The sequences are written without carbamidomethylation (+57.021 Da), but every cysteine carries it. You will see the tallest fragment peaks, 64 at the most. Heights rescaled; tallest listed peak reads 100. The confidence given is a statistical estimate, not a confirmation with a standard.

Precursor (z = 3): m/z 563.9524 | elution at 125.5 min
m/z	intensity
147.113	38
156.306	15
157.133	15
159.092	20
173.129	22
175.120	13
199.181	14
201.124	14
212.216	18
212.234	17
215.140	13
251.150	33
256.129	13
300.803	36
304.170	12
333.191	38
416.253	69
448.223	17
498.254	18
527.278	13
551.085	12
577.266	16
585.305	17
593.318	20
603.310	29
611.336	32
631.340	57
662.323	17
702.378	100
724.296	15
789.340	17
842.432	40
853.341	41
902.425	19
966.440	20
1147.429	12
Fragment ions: 147.11 = y1 | 333.19 = y2 | 448.22 = y3 | 577.27 = y4 | 724.30 = y5 | 853.34 = y6 | 966.44 = y7 | 498.25 = b5 | 611.34 = b6 | 789.34 = y6-64 | 902.43 = y7-64 | 593.32 = b6-18 | 256.13 = internal GPT | 159.09 = imm(W)
Possible peptides: {"IGPTELLIEM[Oxidation]EDWK": 0.99}
Modifications: oxidation on M10
Formula: C76H120N16O25S
Mass error: +1.3 ppm
Explained intensity: 35%
Bonds covered: 9 of 13
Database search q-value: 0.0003
Protein match: Fibrinogen beta chain (Fgb, P14480)
Residues: 323-336
Observed mass: 1688.835 Da
Residues whose order the peaks leave open: I1-E5

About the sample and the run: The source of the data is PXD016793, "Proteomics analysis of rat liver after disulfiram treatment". The sample analysed here came from Rattus norvegicus. Experimental condition: strain: Sprague-Dawley; material: liver; treatment: none (standard diet alone); dose: 0 mg/kg body weight; medium: standard diet; time: 12 weeks. Protease: trypsin. Instrument: Q Exactive (fragmentation by HCD).